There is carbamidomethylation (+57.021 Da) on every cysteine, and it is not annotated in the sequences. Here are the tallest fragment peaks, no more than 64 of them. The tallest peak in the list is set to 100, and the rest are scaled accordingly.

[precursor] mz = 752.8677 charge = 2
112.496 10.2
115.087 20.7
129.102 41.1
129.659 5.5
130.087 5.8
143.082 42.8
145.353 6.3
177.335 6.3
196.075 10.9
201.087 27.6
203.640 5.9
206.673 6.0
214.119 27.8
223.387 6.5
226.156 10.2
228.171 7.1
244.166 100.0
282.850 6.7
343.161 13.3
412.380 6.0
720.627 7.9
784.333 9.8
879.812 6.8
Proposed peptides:
1. AAAEVNQEYGLDPK (very likely)
Modified residues: none; Theoretical neutral mass: 1503.7205 Da; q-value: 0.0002; Organism: Mus musculus; Precursor neutral mass: 1503.721 Da
Peak labels:
115.09: a2
129.10: y1-H2O
130.09: y1-NH3
143.08: b2
201.09: internal AE
214.12: b3
226.16: y2-H2O
244.17: y2
343.16: b4

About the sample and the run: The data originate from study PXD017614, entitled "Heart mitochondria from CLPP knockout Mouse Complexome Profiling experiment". The biological material was derived from Mus musculus. Sample details: material: heart mitochondria; extract: digitonin, BN-PAGE gel slices. Digestion was done with trypsin. The instrument was Q Exactive. The peak lists were processed by MaxQuant, which moves fragments of known charge to their 1+ m/z.